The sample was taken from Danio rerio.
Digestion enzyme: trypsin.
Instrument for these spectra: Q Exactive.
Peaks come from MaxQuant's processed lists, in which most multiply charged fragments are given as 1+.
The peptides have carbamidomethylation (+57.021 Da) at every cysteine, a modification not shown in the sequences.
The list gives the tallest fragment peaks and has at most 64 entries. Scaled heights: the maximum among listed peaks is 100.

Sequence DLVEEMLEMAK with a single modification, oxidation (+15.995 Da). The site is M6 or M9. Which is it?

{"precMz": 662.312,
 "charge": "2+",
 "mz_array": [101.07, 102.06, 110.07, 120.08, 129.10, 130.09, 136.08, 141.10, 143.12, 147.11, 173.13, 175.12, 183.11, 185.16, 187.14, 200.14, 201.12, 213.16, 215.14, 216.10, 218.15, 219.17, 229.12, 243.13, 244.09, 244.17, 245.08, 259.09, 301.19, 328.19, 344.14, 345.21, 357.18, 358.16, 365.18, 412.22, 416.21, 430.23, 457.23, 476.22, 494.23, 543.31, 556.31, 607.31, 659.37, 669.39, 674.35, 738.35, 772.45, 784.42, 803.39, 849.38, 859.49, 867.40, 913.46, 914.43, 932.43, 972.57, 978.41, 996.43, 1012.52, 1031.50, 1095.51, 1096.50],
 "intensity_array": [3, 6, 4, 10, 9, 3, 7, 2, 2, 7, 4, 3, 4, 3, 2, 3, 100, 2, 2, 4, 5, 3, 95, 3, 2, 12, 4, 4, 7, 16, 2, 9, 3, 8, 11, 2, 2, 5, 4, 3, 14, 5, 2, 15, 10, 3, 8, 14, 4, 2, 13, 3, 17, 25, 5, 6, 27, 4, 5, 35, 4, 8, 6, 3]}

Evidence: y3+ at 365.18, y4+ at 494.23 and y5+ at 607.31. Fits M9. Does not fit M6. The location is M9: DLVEEMLEM(ox)AK.

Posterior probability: 99%
Peak annotations:
147.11 y1+
218.15 y2+
365.18 y3+
494.23 y4+
607.31 y5+
738.35 y6+
867.40 y7+
996.43 y8+
1095.51 y9+
229.12 b2+
328.19 b3+
457.23 b4+
129.10 y1-H2O+
130.09 y1-NH3+
200.14 y2-H2O+
301.19 y3-CH4SO+
430.23 y4-CH4SO+
476.22 y4-H2O+
543.31 y5-CH4SO+
674.35 y6-CH4SO+
803.39 y7-CH4SO+
849.38 y7-H2O+
932.43 y8-CH4SO+
1031.50 y9-CH4SO+
201.12 a2+
185.16 int(LV-CO)
213.16 int(LV)
215.14 int(LE-CO)
243.13 int(LE)
259.09 int(EE)
358.16 int(VEE)
102.06 imm E